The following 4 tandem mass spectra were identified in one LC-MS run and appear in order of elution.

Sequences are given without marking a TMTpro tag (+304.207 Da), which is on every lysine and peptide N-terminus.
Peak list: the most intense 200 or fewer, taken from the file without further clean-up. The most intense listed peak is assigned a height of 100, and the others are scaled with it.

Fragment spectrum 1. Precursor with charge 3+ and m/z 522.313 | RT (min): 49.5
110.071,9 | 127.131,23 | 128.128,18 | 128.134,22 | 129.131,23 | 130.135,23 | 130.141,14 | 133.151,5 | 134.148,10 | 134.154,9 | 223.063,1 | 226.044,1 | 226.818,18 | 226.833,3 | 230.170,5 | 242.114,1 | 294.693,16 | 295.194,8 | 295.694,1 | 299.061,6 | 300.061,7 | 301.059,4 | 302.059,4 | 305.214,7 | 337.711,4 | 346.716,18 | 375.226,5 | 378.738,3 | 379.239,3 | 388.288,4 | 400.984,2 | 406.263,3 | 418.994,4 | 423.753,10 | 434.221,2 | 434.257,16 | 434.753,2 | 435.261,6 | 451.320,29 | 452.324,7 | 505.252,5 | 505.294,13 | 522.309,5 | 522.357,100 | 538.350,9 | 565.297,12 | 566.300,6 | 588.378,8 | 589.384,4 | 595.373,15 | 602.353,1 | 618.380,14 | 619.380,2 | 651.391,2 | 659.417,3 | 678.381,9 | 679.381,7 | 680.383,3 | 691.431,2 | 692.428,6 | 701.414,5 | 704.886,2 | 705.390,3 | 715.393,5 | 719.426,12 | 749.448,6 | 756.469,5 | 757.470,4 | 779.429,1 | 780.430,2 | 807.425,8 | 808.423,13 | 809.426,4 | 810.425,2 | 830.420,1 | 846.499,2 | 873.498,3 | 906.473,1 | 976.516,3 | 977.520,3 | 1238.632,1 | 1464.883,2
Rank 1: EALTPGPGSK
Confidence: 99%
Assignments: reporter ion 127.131, reporter ion 128.128, reporter ion 128.134, reporter ion 129.131, reporter ion 130.135, reporter ion 130.141, reporter ion 133.151, reporter ion 134.148, reporter ion 134.154, internal-PGS 242.114, cleaved tag 305.214, y4-H2O++ 337.711, y4++ 346.716, y5++ 375.226, a1 406.263, y6++ 423.753, b1 434.257, b1 isotope 435.261, y1 451.320, y1 isotope 452.324, b2 505.294, parent+++ 522.309, y2 538.350, y3 595.373, b3 618.380, b3 isotope 619.380, a4 691.431, y4 692.428, b4-H2O 701.414, b4 719.426, y5 749.448, y6 846.499, b6 873.498

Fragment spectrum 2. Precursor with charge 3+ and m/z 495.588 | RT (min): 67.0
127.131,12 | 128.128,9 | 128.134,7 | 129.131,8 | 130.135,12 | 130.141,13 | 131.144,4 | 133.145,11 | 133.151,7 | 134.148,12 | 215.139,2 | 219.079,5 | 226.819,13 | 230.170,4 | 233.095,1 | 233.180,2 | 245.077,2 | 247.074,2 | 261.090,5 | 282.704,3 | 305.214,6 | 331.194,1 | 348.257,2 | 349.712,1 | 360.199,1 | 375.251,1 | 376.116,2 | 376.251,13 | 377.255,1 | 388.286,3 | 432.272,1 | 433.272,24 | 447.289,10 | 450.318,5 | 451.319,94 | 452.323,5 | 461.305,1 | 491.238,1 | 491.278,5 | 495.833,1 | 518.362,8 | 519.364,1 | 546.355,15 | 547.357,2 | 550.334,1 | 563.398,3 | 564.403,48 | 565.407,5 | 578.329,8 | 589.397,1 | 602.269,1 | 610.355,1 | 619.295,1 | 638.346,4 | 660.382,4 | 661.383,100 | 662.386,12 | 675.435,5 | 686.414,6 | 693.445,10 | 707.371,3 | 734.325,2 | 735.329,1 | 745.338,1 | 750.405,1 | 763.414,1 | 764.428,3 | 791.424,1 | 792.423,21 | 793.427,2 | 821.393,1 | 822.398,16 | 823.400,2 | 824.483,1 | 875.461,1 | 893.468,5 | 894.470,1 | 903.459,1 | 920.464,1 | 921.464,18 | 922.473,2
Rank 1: ADFIDQMANR
Confidence: 90%
Assignments: reporter ion 127.131, reporter ion 128.128, reporter ion 128.134, reporter ion 129.131, reporter ion 130.135, reporter ion 130.141, reporter ion 131.144, reporter ion 133.145, reporter ion 133.151, reporter ion 134.148, cleaved tag 305.214, a1 348.257, y3 360.199, b1 376.251, b1 isotope 377.255, y4 491.238, b2 491.278, y5-NH3 602.269, a3 610.355, y5 619.295, b3 638.346, y6 734.325, y6 isotope 735.329
Probable second peptide in the scan: AGIDMELK, 3+, precursor 495.63. Ions: b2 433.272, y1 451.319, b3 546.355, y2 564.403, b4 661.383, y3 693.445, b5 792.423, y4 824.483, b6 921.464

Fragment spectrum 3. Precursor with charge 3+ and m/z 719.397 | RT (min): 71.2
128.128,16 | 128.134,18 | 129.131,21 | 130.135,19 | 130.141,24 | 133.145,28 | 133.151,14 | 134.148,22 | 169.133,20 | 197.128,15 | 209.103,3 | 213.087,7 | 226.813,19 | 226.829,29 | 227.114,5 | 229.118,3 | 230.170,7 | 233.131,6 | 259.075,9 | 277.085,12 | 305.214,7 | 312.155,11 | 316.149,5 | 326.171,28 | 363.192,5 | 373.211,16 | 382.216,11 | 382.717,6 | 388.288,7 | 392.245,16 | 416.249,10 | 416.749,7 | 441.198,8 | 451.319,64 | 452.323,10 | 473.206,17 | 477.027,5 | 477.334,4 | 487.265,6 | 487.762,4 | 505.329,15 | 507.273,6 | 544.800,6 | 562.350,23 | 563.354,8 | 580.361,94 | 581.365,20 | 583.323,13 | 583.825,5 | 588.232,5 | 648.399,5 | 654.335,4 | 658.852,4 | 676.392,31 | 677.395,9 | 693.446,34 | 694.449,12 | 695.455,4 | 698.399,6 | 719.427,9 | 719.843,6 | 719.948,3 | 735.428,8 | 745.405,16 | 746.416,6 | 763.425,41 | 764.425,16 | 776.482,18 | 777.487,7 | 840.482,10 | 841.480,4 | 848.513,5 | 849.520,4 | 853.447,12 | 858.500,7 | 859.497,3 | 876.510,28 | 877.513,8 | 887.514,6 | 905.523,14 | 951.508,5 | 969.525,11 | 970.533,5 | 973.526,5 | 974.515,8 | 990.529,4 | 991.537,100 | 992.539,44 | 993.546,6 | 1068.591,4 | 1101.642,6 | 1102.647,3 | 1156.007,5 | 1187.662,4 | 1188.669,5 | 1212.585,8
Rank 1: SLGNSIDPVEM[+15.9949]IEK
Confidence: 99%
Assignments: reporter ion 128.128, reporter ion 128.134, reporter ion 129.131, reporter ion 130.135, reporter ion 130.141, reporter ion 133.145, reporter ion 133.151, reporter ion 134.148, internal-PV-CO 169.133, internal-PV 197.128, internal-DP 213.087, internal-ID 229.118, internal-EM[+15.9949]-H2O 259.075, internal-EM[+15.9949] 277.085, cleaved tag 305.214, internal-DPV 312.155, internal-SID 316.149, internal-IDP 326.171, b1 392.245, internal-DPVE 441.198, y1 451.319, y1 isotope 452.323, internal-PVEM[+15.9949] 473.206, a2 477.334, b2 505.329, b3 562.350, b3 isotope 563.354, y2 580.361, y2 isotope 581.365, y7++ 583.323, y7++ isotope 583.825, a4 648.399, b4 676.392, b4 isotope 677.395, y3 693.446, y3 isotope 694.449, y3 2nd isotope 695.455, a5 735.428, b5 763.425, b5 isotope 764.425, y4-CH4SO 776.482, y4-CH4SO isotope 777.487, y4 840.482, y4 isotope 841.480, a6 848.513, a6 isotope 849.520, b6-H2O 858.500, b6-H2O isotope 859.497, b6 876.510, b6 isotope 877.513, y5-CH4SO 905.523, y5-H2O 951.508, y5 969.525, y5 isotope 970.533, b7-H2O 973.526, b7-NH3 974.515, b7 991.537, b7 isotope 992.539, b7 2nd isotope 993.546, y6 1068.591, y7-CH4SO 1101.642, y7-CH4SO isotope 1102.647, b9 1187.662, b9 isotope 1188.669

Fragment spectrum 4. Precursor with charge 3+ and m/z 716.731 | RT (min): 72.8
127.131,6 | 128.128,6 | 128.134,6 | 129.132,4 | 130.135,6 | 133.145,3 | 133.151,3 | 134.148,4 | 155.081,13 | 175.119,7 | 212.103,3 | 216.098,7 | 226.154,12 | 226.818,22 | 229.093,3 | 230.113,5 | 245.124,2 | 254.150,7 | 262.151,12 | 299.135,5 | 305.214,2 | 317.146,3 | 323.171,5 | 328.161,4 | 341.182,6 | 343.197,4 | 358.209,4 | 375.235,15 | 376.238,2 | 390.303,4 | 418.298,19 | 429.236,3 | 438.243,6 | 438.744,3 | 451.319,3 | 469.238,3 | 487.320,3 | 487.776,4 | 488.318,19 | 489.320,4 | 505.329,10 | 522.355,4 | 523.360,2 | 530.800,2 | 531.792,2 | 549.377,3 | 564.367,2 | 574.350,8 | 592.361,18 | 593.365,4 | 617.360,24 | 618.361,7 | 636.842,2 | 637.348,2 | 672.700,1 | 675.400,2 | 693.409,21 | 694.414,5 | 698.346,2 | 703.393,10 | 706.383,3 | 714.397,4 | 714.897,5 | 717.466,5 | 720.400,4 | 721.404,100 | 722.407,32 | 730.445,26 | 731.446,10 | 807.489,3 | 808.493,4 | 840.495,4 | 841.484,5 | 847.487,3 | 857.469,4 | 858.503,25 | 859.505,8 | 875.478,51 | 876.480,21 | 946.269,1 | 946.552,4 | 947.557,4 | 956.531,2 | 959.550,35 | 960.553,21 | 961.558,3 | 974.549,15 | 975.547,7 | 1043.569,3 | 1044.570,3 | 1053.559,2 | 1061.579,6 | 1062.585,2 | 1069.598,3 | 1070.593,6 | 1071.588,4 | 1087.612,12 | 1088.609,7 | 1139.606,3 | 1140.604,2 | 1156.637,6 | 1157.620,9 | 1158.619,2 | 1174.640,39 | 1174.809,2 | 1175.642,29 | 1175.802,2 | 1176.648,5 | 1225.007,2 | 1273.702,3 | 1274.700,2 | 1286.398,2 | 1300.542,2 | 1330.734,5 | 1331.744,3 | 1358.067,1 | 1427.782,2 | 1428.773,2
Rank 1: LSSEPGVSQTQLEILSR
Confidence: 99%
Assignments: reporter ion 127.131, reporter ion 128.128, reporter ion 128.134, reporter ion 129.132, reporter ion 130.135, reporter ion 133.145, reporter ion 133.151, reporter ion 134.148, internal-PG 155.081, y1 175.119, internal-QT-H2O 212.103, internal-SQ 216.098, internal-QT 230.113, y2-NH3 245.124, internal-PGV 254.150, y2 262.151, internal-SQT-H2O 299.135, cleaved tag 305.214, internal-SQT 317.146, internal-PGVS 341.182, internal-TQL 343.197, y3-NH3 358.209, y3 375.235, y3 isotope 376.238, a1 390.303, b1 418.298, internal-PGVSQ 469.238, b2-H2O 487.320, y4 488.318, y4 isotope 489.320, b2 505.329, a3 564.367, b3-H2O 574.350, b3 592.361, b3 isotope 593.365, y5 617.360, y5 isotope 618.361, a4 693.409, a4 isotope 694.414, b4-H2O 703.393, y13++ 714.397, y13++ isotope 714.897, b4 721.404, b4 isotope 722.407, y6 730.445, y6 isotope 731.446, y7-H2O 840.495, y7-NH3 841.484, a6 847.487, b6-H2O 857.469, y7 858.503, y7 isotope 859.505, b6 875.478, b6 isotope 876.480, a7 946.552, a7 isotope 947.557, b7-H2O 956.531, y8 959.550, y8 isotope 960.553, y8 2nd isotope 961.558, b7 974.549, b7 isotope 975.547, b8-H2O 1043.569, b8-H2O isotope 1044.570, b8 1061.579, b8 isotope 1062.585, y9-H2O 1069.598, y9 1087.612, y9 isotope 1088.609, y10-H2O 1156.637, y10-NH3 1157.620, y10-NH3 isotope 1158.619, y10 1174.640, y10 isotope 1175.642, y10 2nd isotope 1176.648, y11 1273.702, y11 isotope 1274.700, y12 1330.734, y12 isotope 1331.744, y13 1427.782, y13 isotope 1428.773

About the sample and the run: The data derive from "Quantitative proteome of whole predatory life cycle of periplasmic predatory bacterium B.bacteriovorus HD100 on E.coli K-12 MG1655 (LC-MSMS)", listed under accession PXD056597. Origin (species): Bdellovibrio bacteriovorus HD100. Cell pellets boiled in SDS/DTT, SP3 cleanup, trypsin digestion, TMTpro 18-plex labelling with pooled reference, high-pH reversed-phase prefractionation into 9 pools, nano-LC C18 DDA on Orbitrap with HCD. Recorded for this sample: strain: HD100 and K-12 MG1655; material: cell pellet; genotype: wild type; medium: Ca/HEPES buffer. Protease used: trypsin. The mass spectrometer used for acquisition was Orbitrap Fusion Lumos.